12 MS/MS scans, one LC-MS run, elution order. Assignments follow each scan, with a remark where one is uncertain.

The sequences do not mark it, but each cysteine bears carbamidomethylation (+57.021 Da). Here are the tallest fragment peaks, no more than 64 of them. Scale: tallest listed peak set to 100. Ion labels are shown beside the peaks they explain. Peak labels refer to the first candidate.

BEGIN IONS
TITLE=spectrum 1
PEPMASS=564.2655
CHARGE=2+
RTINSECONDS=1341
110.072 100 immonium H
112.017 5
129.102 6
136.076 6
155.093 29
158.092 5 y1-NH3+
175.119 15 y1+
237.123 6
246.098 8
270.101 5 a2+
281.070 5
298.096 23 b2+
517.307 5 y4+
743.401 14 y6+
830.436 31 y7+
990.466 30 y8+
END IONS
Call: HCSPETQLR
Confidence: 0.95
Runners-up: none in contention
Elemental formula: C45H74N16O16S
Theoretical neutral mass: 1126.5189 Da
Backbone bonds with an ion: 5 of 8
Order not shown by the fragments: P4-E5, T6-L8

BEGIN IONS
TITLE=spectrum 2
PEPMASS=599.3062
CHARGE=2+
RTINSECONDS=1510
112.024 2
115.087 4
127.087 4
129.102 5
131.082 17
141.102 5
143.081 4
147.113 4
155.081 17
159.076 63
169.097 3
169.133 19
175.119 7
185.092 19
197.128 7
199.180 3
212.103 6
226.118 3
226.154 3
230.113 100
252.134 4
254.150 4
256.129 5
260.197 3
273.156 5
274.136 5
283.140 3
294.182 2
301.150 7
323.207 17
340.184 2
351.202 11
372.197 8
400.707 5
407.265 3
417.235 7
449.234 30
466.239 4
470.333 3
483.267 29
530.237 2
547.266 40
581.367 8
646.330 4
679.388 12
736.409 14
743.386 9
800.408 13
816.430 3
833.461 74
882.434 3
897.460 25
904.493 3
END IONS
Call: unknown

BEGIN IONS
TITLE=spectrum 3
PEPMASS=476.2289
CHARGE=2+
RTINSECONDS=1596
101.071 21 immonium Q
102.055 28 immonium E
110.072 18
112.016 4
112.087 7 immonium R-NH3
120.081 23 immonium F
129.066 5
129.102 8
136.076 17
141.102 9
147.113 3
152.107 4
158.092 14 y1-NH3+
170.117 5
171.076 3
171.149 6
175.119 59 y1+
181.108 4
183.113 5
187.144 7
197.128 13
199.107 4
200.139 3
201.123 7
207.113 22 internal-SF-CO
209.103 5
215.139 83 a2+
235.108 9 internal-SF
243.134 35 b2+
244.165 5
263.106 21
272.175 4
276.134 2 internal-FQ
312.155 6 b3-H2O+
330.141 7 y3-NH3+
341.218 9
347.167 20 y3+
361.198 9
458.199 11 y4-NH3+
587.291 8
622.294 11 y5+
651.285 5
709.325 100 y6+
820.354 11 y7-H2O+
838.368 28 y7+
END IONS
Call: LESFQGDR
Confidence: 0.85
Runners-up: something unlisted - 0.15
Elemental formula: C40H62N12O15
Theoretical neutral mass: 950.4458 Da
Backbone bonds with an ion: 5 of 7
Order not shown by the fragments: F4-Q5, G6-D7

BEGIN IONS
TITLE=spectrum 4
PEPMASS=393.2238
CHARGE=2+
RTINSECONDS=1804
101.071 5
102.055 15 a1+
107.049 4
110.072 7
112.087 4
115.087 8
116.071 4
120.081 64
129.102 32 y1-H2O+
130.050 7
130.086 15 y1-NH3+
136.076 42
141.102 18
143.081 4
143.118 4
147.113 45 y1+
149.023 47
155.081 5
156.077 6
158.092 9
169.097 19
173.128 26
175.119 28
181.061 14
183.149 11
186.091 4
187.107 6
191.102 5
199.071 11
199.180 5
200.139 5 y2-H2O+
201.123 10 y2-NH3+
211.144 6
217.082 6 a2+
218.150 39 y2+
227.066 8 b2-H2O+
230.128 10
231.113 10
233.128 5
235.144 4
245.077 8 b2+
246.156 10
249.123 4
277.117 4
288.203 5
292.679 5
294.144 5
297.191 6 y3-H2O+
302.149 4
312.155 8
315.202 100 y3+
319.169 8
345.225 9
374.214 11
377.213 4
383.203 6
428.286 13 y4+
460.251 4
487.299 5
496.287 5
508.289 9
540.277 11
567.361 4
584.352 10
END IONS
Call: EDIIPAK
Confidence: 0.90
Runners-up: none in contention
Elemental formula: C35H60N8O12
Theoretical neutral mass: 784.4331 Da
Backbone bonds with an ion: 5 of 6
Order not shown by the fragments: E1-D2

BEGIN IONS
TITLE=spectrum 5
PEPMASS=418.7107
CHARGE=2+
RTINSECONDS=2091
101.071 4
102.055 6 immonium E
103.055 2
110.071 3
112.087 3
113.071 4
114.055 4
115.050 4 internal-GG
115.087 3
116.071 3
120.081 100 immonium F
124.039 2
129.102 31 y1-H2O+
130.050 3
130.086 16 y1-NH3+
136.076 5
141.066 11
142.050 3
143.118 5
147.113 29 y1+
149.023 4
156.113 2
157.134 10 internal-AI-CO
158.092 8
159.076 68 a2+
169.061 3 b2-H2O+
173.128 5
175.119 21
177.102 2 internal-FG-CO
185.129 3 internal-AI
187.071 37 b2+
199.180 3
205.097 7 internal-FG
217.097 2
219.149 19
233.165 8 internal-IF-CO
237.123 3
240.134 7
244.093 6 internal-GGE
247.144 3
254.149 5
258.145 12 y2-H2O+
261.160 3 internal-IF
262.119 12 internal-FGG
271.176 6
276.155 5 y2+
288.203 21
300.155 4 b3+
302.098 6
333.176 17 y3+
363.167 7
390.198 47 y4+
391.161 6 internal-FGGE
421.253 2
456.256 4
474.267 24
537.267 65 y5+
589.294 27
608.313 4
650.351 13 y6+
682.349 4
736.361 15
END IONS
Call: DAIFGGEK
Confidence: 0.98
Runners-up: none in contention
Elemental formula: C37H57N9O13
Theoretical neutral mass: 835.4076 Da
Backbone bonds with an ion: 6 of 7
Order not shown by the fragments: D1-A2

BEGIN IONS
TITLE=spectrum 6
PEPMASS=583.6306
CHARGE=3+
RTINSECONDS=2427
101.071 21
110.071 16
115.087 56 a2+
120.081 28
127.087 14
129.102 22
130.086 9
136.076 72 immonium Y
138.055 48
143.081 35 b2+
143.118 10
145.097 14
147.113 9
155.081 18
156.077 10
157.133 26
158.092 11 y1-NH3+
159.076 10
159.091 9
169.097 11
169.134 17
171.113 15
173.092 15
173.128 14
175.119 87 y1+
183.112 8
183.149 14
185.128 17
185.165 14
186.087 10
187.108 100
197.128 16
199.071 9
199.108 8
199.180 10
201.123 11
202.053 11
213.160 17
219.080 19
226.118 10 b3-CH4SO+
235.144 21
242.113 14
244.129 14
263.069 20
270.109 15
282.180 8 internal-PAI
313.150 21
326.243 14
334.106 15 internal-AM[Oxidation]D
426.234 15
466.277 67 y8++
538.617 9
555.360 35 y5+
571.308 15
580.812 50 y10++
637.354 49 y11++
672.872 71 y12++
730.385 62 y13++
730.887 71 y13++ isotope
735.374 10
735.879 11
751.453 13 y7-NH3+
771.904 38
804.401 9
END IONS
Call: AAM[Oxidation]DALNDYGRPAIVR
Confidence: 0.99
Runners-up: none in contention
Elemental formula: C74H121N23O24S
Theoretical neutral mass: 1747.8676 Da
Backbone bonds with an ion: 8 of 15
Order not shown by the fragments: N7-D8, Y9-R11, P12-V15

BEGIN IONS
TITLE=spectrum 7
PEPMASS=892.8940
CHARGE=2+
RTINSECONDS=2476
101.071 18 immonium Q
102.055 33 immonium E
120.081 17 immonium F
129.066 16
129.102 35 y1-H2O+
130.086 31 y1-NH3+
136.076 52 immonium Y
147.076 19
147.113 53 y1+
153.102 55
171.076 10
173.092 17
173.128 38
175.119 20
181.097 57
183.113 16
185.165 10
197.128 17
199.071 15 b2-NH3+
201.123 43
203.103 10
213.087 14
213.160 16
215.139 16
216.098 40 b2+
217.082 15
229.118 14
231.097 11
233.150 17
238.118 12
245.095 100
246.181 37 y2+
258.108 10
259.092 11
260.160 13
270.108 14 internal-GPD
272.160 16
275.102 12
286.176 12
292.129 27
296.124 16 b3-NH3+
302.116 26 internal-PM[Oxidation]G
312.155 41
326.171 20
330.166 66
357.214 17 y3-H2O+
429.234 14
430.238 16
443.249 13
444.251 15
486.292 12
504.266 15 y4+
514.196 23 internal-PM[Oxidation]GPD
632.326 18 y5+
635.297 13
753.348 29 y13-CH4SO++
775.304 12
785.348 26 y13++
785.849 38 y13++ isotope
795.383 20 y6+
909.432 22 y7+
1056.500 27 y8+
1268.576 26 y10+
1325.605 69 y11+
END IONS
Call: TNPM[Oxidation]GPDFNYQEEVK
Confidence: 0.99
Runners-up: none in contention
Elemental formula: C77H113N19O28S
Theoretical neutral mass: 1783.7723 Da
Backbone bonds with an ion: 10 of 14
Order not shown by the fragments: T1-N2, P3-M4, P6-D7

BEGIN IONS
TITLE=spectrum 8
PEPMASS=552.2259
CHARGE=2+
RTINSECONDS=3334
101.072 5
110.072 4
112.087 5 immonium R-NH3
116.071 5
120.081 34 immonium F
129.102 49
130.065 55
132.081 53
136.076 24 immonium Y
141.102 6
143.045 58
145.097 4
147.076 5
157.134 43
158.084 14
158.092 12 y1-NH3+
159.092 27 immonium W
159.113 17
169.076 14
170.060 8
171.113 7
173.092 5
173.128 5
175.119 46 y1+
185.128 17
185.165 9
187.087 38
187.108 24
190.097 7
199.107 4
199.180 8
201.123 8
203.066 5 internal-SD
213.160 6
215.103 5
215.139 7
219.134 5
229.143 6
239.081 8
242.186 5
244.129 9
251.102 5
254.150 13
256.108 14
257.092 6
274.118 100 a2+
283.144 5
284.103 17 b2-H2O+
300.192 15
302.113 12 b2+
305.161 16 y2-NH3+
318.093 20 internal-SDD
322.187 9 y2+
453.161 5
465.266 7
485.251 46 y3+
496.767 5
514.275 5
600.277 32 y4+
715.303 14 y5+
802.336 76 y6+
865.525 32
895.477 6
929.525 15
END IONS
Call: DWSDDYFR
Confidence: 0.98
Runners-up: none in contention
Elemental formula: C50H62N12O17
Theoretical neutral mass: 1102.4356 Da
Backbone bonds with an ion: 6 of 7
Order not shown by the fragments: D1-W2

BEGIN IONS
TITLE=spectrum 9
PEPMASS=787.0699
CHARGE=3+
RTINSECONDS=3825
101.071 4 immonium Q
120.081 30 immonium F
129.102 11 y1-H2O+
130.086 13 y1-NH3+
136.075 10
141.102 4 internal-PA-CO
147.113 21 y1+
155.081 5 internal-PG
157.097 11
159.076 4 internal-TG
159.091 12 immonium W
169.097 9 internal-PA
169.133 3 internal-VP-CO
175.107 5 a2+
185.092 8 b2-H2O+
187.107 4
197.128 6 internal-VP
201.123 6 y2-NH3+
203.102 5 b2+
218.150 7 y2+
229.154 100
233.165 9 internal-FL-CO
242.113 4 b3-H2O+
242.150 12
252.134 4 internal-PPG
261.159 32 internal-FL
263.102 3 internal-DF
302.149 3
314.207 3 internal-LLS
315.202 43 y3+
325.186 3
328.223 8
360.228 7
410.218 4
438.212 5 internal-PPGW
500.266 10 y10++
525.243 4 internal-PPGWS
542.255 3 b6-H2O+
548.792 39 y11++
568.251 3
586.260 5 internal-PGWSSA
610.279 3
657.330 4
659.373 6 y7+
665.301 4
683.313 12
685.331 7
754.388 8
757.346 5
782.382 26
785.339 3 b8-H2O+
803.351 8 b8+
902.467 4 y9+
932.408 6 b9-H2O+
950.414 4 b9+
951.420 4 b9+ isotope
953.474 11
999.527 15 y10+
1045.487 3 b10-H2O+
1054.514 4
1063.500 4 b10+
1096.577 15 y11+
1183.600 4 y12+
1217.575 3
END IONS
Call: TTGTQAQDFLLSPPGWSSAVPAK
Confidence: 0.99
Runners-up: none in contention
Elemental formula: C106H163N27O34
Theoretical neutral mass: 2358.1856 Da
Backbone bonds with an ion: 12 of 22
Order not shown by the fragments: G3-D8, G15-W16, S17-V20

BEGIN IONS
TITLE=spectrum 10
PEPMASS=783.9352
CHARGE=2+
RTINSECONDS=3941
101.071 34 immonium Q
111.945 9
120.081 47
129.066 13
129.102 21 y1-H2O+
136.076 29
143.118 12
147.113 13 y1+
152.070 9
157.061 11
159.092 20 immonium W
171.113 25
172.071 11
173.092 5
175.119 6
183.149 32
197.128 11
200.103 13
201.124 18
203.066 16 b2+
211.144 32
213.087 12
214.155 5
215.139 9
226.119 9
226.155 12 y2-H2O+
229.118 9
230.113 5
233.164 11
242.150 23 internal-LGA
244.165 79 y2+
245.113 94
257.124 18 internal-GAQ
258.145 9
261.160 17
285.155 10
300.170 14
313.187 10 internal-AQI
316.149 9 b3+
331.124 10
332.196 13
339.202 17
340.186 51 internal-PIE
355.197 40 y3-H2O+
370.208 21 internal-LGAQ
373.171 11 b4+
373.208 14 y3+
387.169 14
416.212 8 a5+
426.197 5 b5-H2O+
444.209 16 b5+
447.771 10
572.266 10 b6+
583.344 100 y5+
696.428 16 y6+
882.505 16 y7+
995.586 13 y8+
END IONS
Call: SDLGAQIWIPIEPK
Confidence: 0.90
Runners-up: none in contention
Elemental formula: C73H115N17O21
Theoretical neutral mass: 1565.8453 Da
Backbone bonds with an ion: 11 of 13
Order not shown by the fragments: S1-D2, P10-I11

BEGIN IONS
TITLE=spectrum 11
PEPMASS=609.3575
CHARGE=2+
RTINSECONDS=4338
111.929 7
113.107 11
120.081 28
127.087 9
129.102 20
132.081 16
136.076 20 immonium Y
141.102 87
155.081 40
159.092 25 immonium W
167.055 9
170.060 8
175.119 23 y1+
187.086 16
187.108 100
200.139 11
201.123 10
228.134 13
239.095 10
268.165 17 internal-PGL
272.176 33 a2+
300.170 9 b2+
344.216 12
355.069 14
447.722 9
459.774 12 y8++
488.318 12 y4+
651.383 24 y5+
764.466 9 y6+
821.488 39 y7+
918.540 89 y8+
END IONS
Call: LWPGLYSLLR
Confidence: 0.95
Runners-up: none in contention
Elemental formula: C60H92N14O13
Theoretical neutral mass: 1216.6968 Da
Backbone bonds with an ion: 6 of 9
Order not shown by the fragments: L1-W2, S7-L9

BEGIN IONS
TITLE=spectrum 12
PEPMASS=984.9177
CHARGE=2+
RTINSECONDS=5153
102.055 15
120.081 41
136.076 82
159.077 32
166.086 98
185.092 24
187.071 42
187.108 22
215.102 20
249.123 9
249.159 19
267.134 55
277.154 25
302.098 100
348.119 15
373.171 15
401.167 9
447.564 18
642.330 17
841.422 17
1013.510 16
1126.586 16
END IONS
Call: no confident match

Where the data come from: Organism: Synechococcus elongatus PCC 7942 = FACHB-805. Experimental condition: strain: PCC 7942; material: isolated thylakoid membranes; genotype: wild type; medium: BG11; treatment: growth light (40 µmol photons m-2 s-1); time: 14 days. Protease used: trypsin. Acquisition was done on Q Exactive.